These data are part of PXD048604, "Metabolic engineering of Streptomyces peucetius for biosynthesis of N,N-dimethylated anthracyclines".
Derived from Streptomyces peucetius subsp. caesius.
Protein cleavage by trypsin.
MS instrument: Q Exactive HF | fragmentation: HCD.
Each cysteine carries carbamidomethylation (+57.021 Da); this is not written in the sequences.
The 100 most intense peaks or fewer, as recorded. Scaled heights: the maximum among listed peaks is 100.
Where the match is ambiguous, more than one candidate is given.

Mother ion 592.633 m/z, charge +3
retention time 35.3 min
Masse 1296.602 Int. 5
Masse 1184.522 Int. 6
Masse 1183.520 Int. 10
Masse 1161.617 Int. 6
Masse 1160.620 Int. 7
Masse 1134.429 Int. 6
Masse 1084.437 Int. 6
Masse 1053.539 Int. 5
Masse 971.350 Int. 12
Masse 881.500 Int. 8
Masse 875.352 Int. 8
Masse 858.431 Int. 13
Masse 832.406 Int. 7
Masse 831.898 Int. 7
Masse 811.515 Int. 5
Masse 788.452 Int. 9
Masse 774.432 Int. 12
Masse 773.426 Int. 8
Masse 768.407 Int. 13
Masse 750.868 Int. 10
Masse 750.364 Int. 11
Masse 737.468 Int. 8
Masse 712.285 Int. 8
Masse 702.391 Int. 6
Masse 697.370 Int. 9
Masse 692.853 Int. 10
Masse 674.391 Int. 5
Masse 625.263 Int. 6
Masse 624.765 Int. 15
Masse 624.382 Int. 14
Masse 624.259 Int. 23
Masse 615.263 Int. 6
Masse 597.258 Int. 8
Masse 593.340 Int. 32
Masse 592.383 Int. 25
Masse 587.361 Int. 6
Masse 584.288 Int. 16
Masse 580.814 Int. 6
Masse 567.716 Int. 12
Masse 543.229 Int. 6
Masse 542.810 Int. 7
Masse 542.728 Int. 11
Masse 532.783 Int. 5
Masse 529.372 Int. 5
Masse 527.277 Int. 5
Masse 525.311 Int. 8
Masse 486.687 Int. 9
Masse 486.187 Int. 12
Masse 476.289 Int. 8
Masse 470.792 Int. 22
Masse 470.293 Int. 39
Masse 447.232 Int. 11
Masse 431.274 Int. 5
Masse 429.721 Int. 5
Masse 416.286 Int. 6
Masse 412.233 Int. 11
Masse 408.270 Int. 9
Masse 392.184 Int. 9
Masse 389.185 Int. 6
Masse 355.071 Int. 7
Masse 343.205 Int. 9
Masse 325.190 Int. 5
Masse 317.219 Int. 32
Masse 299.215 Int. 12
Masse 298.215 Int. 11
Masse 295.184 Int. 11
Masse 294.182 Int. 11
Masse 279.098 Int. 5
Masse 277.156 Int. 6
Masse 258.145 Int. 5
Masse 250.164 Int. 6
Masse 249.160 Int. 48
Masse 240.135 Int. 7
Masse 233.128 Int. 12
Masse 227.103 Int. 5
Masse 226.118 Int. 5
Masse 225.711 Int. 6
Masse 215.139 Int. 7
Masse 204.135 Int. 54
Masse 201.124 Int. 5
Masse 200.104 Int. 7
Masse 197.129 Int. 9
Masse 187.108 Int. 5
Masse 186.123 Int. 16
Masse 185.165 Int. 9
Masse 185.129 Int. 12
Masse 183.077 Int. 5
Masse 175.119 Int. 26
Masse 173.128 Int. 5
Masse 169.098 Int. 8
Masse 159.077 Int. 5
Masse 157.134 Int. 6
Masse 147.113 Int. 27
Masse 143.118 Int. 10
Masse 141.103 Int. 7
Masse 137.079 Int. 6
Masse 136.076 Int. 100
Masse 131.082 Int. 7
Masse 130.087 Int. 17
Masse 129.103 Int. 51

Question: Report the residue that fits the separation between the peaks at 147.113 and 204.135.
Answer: The residue matching the gap of 57.022 is glycine (G), residue mass 57.021.

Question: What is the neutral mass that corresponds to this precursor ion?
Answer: The neutral mass is 1774.877 Da, from (m/z − 1.00728) × 3.

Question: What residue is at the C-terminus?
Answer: Lysine, K.

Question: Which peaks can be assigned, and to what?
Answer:
y1-H2O: 129.103
y1-NH3: 130.087
Y immonium: 136.076
Y immonium iso1: 137.079
y1: 147.113
y2-H2O: 186.123
y2-NH3: 187.108
y2: 204.135
a2: 249.160
a2 iso1: 250.164
b2: 277.156
y3: 317.219
b3: 392.184
y4: 416.286
y5: 529.372
b11++: 624.259
b11++ iso1: 624.765
b11++ iso2: 625.263
y13++: 692.853
y14++: 750.364
y14++ iso1: 750.868
y8: 788.452
y15++: 831.898
y15++ iso1: 832.406

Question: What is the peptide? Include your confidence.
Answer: LYDMGHRN[+0.9840]GSDIVIGK
P(correct): 98%

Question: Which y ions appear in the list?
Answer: y1, y2, y3, y4, y5, y8, y13, y14 and y15.

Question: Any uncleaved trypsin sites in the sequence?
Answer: Cleavage was missed after R7, for a total of 1.

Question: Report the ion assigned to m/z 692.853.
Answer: You are looking at y13++ at m/z 692.853, which corresponds to the last 13 residues (MGHRNGSDIVIGK), charge 2+.

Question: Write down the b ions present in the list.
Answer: b2, b3 and b11.